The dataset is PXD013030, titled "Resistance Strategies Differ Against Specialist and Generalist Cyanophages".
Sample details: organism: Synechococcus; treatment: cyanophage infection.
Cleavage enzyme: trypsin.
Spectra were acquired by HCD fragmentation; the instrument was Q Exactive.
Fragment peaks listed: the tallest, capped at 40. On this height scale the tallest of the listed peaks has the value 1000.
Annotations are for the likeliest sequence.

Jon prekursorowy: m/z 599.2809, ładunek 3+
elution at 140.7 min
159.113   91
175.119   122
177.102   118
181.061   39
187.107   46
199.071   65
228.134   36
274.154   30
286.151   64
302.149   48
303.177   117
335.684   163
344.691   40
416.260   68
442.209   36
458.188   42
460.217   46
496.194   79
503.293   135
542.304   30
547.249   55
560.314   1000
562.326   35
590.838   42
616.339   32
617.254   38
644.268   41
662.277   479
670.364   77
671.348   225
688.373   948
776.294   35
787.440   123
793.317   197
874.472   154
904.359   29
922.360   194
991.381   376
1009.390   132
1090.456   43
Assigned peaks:
| m/z | ion |
|---|---|
| 175.119 | y1 +R |
| 303.177 | y2 +Q |
| 416.260 | y3 +I |
| 503.293 | y4 +S |
| 560.314 | y5 +G |
| 688.373 | y6 +Q |
| 344.691 | y6++ |
| 787.440 | y7 +V |
| 874.472 | y8 +S |
| 302.149 | b2 +[Carbamidomethyl]-FP |
| 460.217 | b4 +SA |
| 547.249 | b5 +S |
| 662.277 | b6 +D |
| 793.317 | b7 +M |
| 922.360 | b8 +E |
| 1009.390 | b9 +S |
| 286.151 | y2-NH3 |
| 542.304 | y5-H2O |
| 670.364 | y6-H2O |
| 671.348 | y6-NH3 |
| 335.684 | y6-H2O++ |
| 442.209 | b4-H2O |
| 644.268 | b6-H2O |
| 991.381 | b9-H2O |
| 1090.456 | b10-H2O |
| 177.102 | a1 |
| 274.154 | a2 |
| 159.113 | int. SV-CO |
| 187.107 | int. SV |
| 228.134 | int. VQ |
| 458.188 | int. PSASD |
Possible sequences:
1. [Carbamidomethyl]-FPSASDMESVQGSIQR - 70%
Measured neutral mass: 1794.821 Da